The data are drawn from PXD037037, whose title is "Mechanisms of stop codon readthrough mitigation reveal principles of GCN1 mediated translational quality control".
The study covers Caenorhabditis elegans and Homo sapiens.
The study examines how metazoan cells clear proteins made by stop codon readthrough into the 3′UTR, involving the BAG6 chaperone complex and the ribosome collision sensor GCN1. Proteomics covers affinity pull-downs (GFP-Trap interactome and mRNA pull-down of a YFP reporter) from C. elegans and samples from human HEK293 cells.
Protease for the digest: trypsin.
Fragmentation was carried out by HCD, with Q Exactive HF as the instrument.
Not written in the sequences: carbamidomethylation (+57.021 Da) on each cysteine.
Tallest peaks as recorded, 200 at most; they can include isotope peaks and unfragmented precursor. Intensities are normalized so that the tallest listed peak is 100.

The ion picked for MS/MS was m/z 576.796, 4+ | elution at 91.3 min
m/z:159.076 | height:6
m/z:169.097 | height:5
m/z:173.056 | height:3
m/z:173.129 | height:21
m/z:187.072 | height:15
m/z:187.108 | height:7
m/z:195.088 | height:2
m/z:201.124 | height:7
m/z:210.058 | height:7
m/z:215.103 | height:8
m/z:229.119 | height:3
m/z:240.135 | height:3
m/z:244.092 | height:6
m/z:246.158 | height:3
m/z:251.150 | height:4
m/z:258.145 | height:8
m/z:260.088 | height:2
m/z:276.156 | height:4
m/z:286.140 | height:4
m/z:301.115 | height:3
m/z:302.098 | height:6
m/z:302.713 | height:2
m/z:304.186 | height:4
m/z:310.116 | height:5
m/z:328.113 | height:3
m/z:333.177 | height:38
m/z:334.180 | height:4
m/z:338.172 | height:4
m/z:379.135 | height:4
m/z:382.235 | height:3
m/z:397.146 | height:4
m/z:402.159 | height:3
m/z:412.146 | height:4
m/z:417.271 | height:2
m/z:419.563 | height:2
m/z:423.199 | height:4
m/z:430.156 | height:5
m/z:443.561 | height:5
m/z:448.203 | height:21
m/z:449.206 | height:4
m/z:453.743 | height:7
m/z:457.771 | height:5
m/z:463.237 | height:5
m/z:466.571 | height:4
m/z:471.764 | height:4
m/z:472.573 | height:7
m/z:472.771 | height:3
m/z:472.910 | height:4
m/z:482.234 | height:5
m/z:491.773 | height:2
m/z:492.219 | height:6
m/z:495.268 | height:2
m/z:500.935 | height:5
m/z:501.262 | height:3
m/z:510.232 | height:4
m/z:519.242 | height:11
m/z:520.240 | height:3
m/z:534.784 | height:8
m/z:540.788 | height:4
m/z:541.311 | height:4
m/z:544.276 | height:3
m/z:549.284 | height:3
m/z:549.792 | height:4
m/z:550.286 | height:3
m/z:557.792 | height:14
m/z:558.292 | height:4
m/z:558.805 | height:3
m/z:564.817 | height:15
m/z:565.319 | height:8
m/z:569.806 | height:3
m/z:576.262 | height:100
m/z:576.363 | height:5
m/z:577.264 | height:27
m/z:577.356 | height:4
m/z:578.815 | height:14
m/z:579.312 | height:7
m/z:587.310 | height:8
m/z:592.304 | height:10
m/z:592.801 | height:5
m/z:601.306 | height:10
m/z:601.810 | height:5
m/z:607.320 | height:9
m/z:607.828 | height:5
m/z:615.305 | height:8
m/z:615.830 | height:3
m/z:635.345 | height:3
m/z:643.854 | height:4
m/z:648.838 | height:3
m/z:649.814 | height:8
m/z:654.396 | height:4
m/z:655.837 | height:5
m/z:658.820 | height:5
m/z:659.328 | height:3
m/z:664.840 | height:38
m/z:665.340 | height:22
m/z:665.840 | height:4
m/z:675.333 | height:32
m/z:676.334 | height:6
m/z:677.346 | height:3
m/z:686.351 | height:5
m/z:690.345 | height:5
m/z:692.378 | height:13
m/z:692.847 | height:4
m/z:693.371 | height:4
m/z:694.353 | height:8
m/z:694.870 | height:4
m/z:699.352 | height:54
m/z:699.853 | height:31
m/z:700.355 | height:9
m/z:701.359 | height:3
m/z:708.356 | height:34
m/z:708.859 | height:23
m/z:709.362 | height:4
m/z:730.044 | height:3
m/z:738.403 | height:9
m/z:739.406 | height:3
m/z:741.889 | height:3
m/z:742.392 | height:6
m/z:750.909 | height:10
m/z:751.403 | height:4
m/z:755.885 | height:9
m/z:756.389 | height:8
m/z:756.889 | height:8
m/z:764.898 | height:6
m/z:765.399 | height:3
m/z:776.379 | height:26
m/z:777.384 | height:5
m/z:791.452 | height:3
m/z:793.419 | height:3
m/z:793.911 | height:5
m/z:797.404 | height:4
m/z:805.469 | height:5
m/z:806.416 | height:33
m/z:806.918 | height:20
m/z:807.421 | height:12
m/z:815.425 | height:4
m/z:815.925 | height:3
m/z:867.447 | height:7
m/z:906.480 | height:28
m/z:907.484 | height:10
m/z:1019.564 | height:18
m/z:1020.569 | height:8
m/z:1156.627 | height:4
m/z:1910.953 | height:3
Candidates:
1. VDLGRLHDLHGDSITVGADGEK 99%
Modified residues: none; Formula: C97H158N30O35; Monoisotopic mass: 2303.1506 Da; Explained intensity: 58%; Species: Caenorhabditis elegans; Neutral mass: 2303.155 Da; Residues whose order the peaks leave open: V1-D2, L3-R5, V16-G17, E21-K22
What each peak is: 699.352 b13-H2O^2 | 664.840 b12^2 | 333.177 y3 | 708.356 b13^2 | 806.416 b15-H2O^2 | 675.333 y7 | 699.853 b13-H2O^2 M+1 | 906.480 b8 | 776.379 y8 | 708.859 b13^2 M+1 | 665.340 b12^2 M+1 | 173.129 int(SI-CO) | 448.203 y4 | 806.918 b15-H2O^2 M+1 | 1019.564 b9 | 187.072 int(AD) | 578.815 b10^2 | 807.421 b15-H2O^2 M+2 | 519.242 y5 | 907.484 b8 M+1 | 607.320 b11^2 | 700.355 b13-H2O^2 M+2 | 215.103 b2 | 258.145 y2-H2O | 1020.569 b9 M+1 | 472.573 b13^3 | 579.312 b10^2 M+1 | 187.108 a2 | 201.124 int(SI) | 453.743 b8^2 | 764.898 b14^2 | 159.076 int(AD-CO) | 676.334 y7 M+1 | 244.092 int(GAD) | 302.098 int(DGE) | 310.116 int(HGD) | 777.384 y8 M+1 | 655.837 b12-H2O^2 | 443.561 b12^3 | 423.199 int(DLHG) | 251.150 int(LH) | 709.362 b13^2 M+2 | 397.146 int(HGDS) | 334.180 y3 M+1 | 286.140 int(DLG) | 541.311 b5 | 276.156 y2 | 472.910 b13^3 M+1 | 815.425 b15^2 | 449.206 y4 M+1 | 654.396 b6 | 338.172 y7^2 | 1156.627 b10 | 665.840 b12^2 M+2 | 765.399 b14^2 M+1 | 791.452 b7 | 229.119 int(DL) | 301.115 int(GADG) | 815.925 b15^2 M+1 | 569.806 b10-H2O^2 | 173.056 int(GD) | 195.088 int(HG) | 260.088 int(GDS)